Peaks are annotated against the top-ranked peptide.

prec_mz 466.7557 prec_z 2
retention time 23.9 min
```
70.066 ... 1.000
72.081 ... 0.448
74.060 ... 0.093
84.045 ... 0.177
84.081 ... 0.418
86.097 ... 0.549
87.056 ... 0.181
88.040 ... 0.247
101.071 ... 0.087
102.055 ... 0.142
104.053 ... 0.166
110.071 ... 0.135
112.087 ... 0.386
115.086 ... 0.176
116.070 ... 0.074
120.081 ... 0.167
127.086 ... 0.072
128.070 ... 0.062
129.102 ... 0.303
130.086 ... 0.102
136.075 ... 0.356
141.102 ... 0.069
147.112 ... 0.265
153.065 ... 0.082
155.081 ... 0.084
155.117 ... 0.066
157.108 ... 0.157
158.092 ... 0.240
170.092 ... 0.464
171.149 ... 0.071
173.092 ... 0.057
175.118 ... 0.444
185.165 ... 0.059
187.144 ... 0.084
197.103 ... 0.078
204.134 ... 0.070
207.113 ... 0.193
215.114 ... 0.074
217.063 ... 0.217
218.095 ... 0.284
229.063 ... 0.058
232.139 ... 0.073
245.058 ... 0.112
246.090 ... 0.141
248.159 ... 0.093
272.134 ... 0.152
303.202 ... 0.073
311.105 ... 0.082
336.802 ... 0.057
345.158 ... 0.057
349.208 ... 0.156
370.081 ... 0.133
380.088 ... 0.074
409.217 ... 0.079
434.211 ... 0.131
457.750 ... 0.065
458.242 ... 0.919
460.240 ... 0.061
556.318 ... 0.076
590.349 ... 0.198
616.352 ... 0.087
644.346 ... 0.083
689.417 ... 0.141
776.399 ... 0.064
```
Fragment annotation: y1 at 175.12; y2 at 232.14; y6 at 556.32; y8 at 776.40; b4 at 434.21; b6 at 644.35; y1-H2O at 157.11; y1-NH3 at 158.09; y2-NH3 at 215.11; y3-NH3 at 272.13; b2-NH3 at 197.10; a6 at 616.35; prec-H2O++ at 457.75; prec-NH3++ at 458.24; Imm-P at 70.07; Imm-L/I at 86.10; Imm-R-NH3 at 112.09; Imm-Y at 136.08
Best hit: RGYGPLGGR
How sure: firm
Molecular formula: C40H65N15O11; Calculated monoisotopic mass: 931.4988 Da; Matched intensity: 43%; Bonds covered: 6 of 8; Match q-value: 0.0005; Source protein: Hyaluronan and proteoglycan link protein 2 (HAPLN2, Q9GZV7); Position in protein: 92-100; Protein's organism: Homo sapiens; Observed mass: 931.497 Da; Peptide ends: one end was not made by the enzyme

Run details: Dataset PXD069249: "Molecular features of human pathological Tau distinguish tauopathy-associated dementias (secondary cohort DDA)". The biological source of the sample is Homo sapiens. Conditions of this sample: material: brain tissue, Brodmann area 39; extract: sarkosyl-insoluble fraction; clinical group: progressive supranuclear palsy. The digesting enzyme was trypsin. Measured on Q Exactive HF (HCD).